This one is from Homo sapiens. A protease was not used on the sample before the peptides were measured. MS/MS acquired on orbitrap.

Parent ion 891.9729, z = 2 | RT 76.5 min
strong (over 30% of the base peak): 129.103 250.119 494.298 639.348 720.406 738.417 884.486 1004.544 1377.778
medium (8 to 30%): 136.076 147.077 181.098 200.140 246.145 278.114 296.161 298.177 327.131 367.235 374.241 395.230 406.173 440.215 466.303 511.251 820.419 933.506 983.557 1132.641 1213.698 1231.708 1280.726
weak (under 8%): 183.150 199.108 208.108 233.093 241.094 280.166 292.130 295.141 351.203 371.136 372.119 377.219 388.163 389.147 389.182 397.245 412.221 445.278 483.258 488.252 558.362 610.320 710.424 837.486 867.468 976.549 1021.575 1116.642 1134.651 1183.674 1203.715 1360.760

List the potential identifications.
NYQPPTVVPGGDLAKVQ, probability 0.99

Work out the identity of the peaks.
136.076 -> Y immonium; 147.077 -> y1; 181.098 -> internal PT-H2O; 199.108 -> internal PT; 200.140 -> internal AK; 246.145 -> y2; 250.119 -> a2; 278.114 -> b2; 280.166 -> internal PTV-H2O; 292.130 -> internal YQ; 296.161 -> internal PPT; 298.177 -> internal PTV; 327.131 -> internal PGGD; 374.241 -> y3; 388.163 -> b3-H2O; 389.147 -> b3-NH3; 389.182 -> internal YQP; 395.230 -> internal PPTV; 397.245 -> internal PTVV; 406.173 -> b3; 440.215 -> internal PGGDL; 445.278 -> y4; 494.298 -> internal PPTVV; 511.251 -> internal PGGDLA; 558.362 -> y5; 884.486 -> y9; 983.557 -> y10; 1183.674 -> y12; 1280.726 -> y13; 1360.760 -> y14-NH3; 1377.778 -> y14

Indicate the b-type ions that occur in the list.
b2 and b3.

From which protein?
Tubulin alpha-1A chain (TUBA1A, Q71U36), residues 356 to 372 (other genes whose proteins hold it: 6).